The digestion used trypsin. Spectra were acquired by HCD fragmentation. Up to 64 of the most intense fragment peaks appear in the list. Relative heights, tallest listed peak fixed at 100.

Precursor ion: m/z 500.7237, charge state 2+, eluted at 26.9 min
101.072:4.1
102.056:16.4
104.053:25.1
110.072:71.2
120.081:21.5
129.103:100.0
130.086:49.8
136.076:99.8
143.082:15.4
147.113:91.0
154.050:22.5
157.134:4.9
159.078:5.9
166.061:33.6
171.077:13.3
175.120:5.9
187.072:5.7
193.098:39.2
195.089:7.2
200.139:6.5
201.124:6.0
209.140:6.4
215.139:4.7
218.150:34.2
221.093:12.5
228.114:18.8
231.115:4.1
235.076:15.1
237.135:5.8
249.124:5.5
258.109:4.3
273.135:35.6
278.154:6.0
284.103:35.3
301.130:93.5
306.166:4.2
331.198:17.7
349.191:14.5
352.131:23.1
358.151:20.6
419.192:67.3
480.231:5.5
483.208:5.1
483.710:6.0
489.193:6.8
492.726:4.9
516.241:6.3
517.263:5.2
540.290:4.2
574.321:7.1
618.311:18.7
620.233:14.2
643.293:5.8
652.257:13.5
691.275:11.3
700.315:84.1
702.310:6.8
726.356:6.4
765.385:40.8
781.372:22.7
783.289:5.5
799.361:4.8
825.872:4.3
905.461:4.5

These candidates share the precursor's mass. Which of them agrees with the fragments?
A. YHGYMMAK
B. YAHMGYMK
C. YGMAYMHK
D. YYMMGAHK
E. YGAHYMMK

Select A (YHGYMMAK).

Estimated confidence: secure, 99%
Marked peaks: 104.053 imm. M, 110.072 imm. H, 129.103 y1-18, 130.086 y1-17, 136.076 imm. Y, 147.113 y1, 193.098 int(GY-28), 195.089 int(HG), 200.139 y2-18, 201.124 y2-17, 218.150 y2, 221.093 int(GY), 273.135 a2, 301.130 b2, 349.191 y3, 352.131 int(GYM), 358.151 b3, 419.192 y7^2, 480.231 y4, 489.193 int(HGYM), 643.293 y5, 652.257 b5, 700.315 y6, 783.289 b6